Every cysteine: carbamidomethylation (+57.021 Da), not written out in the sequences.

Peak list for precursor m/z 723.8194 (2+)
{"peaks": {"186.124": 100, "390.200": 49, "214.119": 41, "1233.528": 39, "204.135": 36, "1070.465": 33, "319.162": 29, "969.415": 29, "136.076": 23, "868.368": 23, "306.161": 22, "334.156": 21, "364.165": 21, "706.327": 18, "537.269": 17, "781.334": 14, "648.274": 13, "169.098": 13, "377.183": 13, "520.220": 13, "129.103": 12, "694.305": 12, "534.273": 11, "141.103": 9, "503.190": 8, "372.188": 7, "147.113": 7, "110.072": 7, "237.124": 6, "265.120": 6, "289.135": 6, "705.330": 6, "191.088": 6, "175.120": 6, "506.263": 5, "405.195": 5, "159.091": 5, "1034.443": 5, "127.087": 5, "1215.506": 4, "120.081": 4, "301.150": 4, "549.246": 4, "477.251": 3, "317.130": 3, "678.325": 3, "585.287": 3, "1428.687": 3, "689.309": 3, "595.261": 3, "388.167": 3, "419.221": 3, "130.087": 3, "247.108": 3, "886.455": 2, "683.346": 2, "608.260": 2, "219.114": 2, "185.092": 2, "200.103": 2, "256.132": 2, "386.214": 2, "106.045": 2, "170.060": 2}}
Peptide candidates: {"NVYTTSSCGLCGK": "99%"}
Taxon: Streptomyces rimosus; Stretches of unproven order: N1-V2
Peak identities: y1-18 at 129.103, y1-17 at 130.087, imm. Y at 136.076, y1 at 147.113, a2 at 186.124, y2 at 204.135, b2 at 214.119, YT-28 internal at 237.124, YT-18 internal at 247.108, YT internal at 265.120, y3 at 364.165, b3 at 377.183, GLCG internal at 388.167, y4 at 477.251, y5 at 534.273, y11-18^2 at 608.260, y6 at 694.305, y7 at 781.334, y8 at 868.368, y9 at 969.415, y10 at 1070.465, y11 at 1233.528

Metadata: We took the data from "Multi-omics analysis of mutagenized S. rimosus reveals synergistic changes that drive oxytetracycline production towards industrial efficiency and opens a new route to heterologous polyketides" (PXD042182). This one is from Streptomyces rimosus subsp. rimosus. The digestion used trypsin. Spectra were acquired on Q Exactive HF. The software merged each recognised isotope cluster into one peak at charge 1.